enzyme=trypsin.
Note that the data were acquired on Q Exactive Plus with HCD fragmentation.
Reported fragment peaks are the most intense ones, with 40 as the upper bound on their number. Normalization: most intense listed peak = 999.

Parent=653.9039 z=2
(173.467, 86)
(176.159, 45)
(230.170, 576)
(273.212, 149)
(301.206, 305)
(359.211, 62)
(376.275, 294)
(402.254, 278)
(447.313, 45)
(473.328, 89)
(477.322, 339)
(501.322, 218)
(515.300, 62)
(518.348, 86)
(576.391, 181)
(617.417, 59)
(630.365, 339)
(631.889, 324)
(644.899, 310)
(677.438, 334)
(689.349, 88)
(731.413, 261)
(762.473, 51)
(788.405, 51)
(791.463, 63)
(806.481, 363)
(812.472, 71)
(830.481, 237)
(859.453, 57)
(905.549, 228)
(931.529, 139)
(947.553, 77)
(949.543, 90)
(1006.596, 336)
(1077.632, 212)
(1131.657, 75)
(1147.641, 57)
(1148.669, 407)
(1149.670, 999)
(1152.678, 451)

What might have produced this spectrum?
[TMT6plex]-ATVETVTK[TMT6plex] (0.99)

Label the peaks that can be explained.
230.170 (intact tag) | 273.212 (a1) | 301.206 (b1) | 376.275 (y1) | 402.254 (b2) | 473.328 (a3) | 477.322 (y2) | 501.322 (b3) | 576.391 (y3) | 630.365 (b4) | 644.899 (p-18^2+) | 677.438 (y4) | 731.413 (b5) | 806.481 (y5) | 812.472 (b6-18) | 830.481 (b6) | 905.549 (y6) | 931.529 (b7) | 1006.596 (y7)

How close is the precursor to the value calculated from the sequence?
+1.7 ppm, based on a calculated m/z of 653.9028.

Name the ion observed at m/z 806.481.
m/z 806.481 corresponds to y5, i.e. the last 5 residues (ETVTK), charge 1+.

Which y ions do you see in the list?
y1, y2, y3, y4, y5, y6 and y7.

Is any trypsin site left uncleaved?
None.